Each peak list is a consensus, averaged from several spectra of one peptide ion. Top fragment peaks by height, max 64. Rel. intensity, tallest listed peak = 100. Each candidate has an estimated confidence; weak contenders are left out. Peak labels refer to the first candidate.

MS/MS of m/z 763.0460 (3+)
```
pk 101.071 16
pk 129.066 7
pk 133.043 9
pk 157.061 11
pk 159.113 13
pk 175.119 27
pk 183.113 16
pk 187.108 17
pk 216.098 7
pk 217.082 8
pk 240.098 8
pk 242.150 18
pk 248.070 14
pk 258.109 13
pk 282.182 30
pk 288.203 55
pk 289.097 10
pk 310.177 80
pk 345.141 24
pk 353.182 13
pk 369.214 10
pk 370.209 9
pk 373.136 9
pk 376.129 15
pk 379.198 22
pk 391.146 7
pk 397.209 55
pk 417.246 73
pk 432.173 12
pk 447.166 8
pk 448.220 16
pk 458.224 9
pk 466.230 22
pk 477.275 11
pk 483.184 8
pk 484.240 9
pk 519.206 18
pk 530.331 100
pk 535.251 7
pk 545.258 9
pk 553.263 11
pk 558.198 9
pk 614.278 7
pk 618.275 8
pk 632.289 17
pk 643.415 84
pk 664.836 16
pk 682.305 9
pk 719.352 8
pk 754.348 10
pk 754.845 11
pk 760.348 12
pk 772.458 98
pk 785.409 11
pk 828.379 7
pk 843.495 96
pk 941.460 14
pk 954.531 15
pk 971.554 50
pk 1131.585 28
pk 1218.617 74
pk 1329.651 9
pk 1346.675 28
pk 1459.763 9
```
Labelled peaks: 175.119 [y1 +R], 288.203 [y2 +L], 417.246 [y3 +E], 530.331 [y4 +I], 643.415 [y5 +I], 772.458 [y6 +E], 843.495 [y7 +A], 971.554 [y8 +Q], 1131.585 [y9 +C(cam)], 1218.617 [y10 +S], 1346.675 [y11 +Q], 1459.763 [y12 +L], 310.177 [b3 +Q(pyro)VV], 397.209 [b4 +S], 484.240 [b5 +S], 828.379 [b8 +SEQ], 941.460 [b9 +L], 954.531 [y8-NH3], 477.275 [y8-H2O++], 1329.651 [y11-NH3], 664.836 [y11-H2O++], 785.409 [y13-H2O++], 379.198 [b4-H2O], 466.230 [b5-H2O], 553.263 [b6-H2O], 682.305 [b7-H2O], 183.113 [a2], 282.182 [a3], 369.214 [a4], 159.113 [internal-VS-CO], 187.108 [internal-VS], 216.098 [internal-QS], 217.082 [internal-SE], 240.098 [internal-EQ-H2O], 242.150 [internal-QL], 248.070 [internal-SC(cam)], 258.109 [internal-EQ], 289.097 [internal-C(cam)Q], 345.141 [internal-SEQ], 370.209 [internal-QLQ], 376.129 [internal-QSC(cam)], 391.146 [internal-SSSE], 432.173 [internal-SSEQ], 447.166 [internal-SC(cam)QA], 458.224 [internal-SEQL], 101.071 [immonium Q], 133.043 [immonium C(cam)]
Potential peptides:
* Q(pyro)VVSSSEQLQSC(cam)QAEIIELR, 0.99
Calculated monoisotopic mass: 2286.1162 Da
Backbone bonds with an ion: 15 of 19

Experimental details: Sample species: Homo sapiens. Note that fragmentation was by HCD.